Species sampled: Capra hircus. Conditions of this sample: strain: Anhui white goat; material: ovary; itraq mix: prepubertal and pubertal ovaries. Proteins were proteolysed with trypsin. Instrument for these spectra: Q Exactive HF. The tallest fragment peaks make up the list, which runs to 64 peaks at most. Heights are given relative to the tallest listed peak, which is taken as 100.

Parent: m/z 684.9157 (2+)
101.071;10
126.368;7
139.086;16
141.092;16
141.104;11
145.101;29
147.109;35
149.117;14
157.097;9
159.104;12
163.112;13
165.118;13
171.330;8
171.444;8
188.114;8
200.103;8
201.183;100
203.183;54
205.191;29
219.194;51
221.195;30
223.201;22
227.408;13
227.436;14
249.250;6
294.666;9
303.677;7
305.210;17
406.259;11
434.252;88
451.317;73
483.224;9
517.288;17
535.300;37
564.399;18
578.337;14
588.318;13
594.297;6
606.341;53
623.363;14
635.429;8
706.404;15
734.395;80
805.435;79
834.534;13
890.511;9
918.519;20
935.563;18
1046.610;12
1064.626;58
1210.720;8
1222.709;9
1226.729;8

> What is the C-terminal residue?
Lysine (K)

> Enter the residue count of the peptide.
Residue count: 7.

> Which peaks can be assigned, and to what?
y1 451.317, y2 564.399, y3 635.429, y5 834.534, b1 434.252, b2 535.300, b3 606.341, b4 734.395, b5 805.435, b6 918.519, b2-18 517.288, b3-18 588.318, a1 406.259, a3 578.337, a4 706.404, internal AQ 200.103, imm(Q) 101.071, whole tag 305.210

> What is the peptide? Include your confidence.
(+304.21)-ETAQALK(+304.21)
Conf.: 90%
Also possible: (+304.21)-ETAQAIK(+304.21) (10%)
The I/L forms fit the peaks equally well.

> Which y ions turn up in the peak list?
y1, y2, y3 and y5.

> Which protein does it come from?
Talin 2 (TLN2, A0A452FHY8), residues 1125 to 1131 (shared; other genes: 13).